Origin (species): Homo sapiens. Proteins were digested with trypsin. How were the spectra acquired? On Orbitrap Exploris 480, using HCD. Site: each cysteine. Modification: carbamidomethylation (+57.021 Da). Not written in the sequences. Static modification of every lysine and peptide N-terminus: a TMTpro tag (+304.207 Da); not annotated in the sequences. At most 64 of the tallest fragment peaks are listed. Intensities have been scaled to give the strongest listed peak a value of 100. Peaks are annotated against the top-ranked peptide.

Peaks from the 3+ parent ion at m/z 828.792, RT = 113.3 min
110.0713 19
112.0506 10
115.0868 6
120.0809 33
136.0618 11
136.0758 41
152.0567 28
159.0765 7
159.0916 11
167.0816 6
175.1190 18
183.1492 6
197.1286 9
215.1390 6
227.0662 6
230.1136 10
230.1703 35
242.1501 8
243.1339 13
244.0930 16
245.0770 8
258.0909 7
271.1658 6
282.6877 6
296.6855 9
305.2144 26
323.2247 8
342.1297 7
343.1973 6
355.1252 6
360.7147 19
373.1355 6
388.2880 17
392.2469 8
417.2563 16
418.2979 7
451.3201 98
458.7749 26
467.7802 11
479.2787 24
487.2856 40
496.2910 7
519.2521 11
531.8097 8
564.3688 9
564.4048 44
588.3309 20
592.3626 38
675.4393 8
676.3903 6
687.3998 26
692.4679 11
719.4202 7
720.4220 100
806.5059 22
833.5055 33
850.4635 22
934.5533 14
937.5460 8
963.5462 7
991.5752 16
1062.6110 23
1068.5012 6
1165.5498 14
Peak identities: 451.3201 -> y1 | 564.4048 -> y2 | 692.4679 -> y3 | 806.5059 -> y4 | 937.5460 -> y5 | 392.2469 -> b1 | 479.2787 -> b2 | 592.3626 -> b3 | 720.4220 -> b4 | 833.5055 -> b5 | 934.5533 -> b6 | 991.5752 -> b7 | 1062.6110 -> b8 | 675.4393 -> y3-NH3 | 564.3688 -> a3 | 159.0765 -> TG internal | 197.1286 -> IT-H2O internal | 215.1390 -> IT internal | 227.0662 -> ED-H2O internal | 230.1136 -> TGA internal | 242.1501 -> IQ internal | 243.1339 -> LE internal | 244.0930 -> DQ internal | 245.0770 -> ED internal | 343.1973 -> QIT internal | 355.1252 -> EDQ-H2O internal | 373.1355 -> EDQ internal | 305.2144 -> tag ion
Candidate: SSIQITGALEDQMNQLK - high, 99%
Modifications: only the fixed ones
Elemental formula: C94[13C]14H184N24[15N]4O35S
Calculated monoisotopic mass: 2483.3551 Da
Bonds covered: 13 of 16
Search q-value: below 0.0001
From protein: Alpha-actinin-2 (ACTN2, P35609)
Organism: Homo sapiens
Residues the ladder does not order: L9-Q12